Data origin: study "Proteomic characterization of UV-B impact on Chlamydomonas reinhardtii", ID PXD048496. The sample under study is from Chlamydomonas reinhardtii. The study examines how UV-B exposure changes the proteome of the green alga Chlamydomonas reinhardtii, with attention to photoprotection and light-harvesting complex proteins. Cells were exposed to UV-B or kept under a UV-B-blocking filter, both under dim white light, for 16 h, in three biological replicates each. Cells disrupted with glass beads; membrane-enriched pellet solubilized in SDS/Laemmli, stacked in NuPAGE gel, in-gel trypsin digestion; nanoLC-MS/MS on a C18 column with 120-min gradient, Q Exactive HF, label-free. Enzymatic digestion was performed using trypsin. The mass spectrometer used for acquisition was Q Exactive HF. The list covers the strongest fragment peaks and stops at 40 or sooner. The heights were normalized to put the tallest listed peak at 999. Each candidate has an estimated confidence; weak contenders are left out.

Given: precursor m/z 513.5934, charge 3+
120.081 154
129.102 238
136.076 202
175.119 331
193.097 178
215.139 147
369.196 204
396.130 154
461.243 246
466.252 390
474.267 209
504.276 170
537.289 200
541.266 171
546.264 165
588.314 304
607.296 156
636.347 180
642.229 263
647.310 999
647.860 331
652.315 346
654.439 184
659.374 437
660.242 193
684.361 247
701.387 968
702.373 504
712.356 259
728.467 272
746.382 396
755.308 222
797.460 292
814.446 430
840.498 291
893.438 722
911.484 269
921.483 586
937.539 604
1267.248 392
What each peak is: 175.119 [y1], 546.264 [y4], 647.310 [y5], 746.382 [y6], 893.438 [y7], 193.097 [a2], 461.243 [internal-YISP], 120.081 [Imm-F], 136.076 [Imm-Y]
Peptide call: GYISPQFVTNQER (0.90)
PTMs: none; Explained intensity: 26%; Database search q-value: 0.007; Order not fixed by the main ion series: G1-Q6, N10-E12